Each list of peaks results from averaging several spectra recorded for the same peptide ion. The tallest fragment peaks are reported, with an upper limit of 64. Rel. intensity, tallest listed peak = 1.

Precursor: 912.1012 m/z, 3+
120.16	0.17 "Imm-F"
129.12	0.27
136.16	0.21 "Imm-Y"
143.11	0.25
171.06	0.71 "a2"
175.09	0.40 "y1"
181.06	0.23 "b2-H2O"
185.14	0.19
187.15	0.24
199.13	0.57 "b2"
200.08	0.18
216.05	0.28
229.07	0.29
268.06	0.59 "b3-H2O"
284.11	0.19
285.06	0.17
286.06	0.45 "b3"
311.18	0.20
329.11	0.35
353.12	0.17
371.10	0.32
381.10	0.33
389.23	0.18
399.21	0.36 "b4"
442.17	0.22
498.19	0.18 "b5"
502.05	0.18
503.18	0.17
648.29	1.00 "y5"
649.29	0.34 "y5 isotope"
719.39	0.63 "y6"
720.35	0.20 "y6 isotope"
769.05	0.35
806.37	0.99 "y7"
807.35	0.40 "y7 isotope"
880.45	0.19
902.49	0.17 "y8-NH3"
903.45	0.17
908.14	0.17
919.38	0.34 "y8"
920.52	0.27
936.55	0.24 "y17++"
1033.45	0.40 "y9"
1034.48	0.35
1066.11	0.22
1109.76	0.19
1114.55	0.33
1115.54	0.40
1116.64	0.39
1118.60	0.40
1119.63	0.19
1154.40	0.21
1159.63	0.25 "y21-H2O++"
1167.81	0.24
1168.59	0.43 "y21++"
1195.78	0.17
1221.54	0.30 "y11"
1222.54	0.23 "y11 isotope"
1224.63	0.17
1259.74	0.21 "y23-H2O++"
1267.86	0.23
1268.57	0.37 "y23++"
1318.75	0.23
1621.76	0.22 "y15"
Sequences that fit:
* PTSIVSYN[+0.9840]HLGNNDGMNLSAPQTFR (low)
* PTSIVSYNHLGNNDGMN[+0.9840]LSAPQTFR (very low)
* PTSIVSYNHLGN[+0.9840]NDGMNLSAPQTFR (very low)
* PTSIVSYNHLGNN[+0.9840]DGMNLSAPQTFR (very low)
The fragments leave the site open.

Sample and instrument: The sample analysed here came from Zea mays. MS/MS fragmentation: HCD. MS2 resolution: low (0.5 m/z tolerance).